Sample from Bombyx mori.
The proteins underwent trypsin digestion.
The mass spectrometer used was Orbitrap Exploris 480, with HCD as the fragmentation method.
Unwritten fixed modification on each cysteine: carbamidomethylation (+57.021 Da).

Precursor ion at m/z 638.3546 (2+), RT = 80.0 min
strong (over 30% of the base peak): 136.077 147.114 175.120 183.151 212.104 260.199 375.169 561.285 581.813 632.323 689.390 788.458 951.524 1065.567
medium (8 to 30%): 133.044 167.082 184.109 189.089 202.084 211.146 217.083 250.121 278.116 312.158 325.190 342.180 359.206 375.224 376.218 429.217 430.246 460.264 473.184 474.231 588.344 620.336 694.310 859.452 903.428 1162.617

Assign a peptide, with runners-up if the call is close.
- LPNYVTNVDLK, 99%

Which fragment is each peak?
mz,ion
136.077,immonium Y
147.114,y1
183.151,a2
184.109,int(PN-CO)
211.146,b2
212.104,int(PN)
250.121,int(NY-CO)
260.199,y2
278.116,int(NY)
325.190,b3
375.169,int(PNY)
375.224,y3
581.813,y10 2+
588.344,y5
689.390,y6
788.458,y7
951.524,y8
1065.567,y9
1162.617,y10
Apparently also in the isolation window: DTLSNYPTCNIAMAPSR [z=3] - y1 175.120, b2 217.083, y3 359.206, y4 430.246, y5 561.285, y6 632.323, b6 694.310, y8 859.452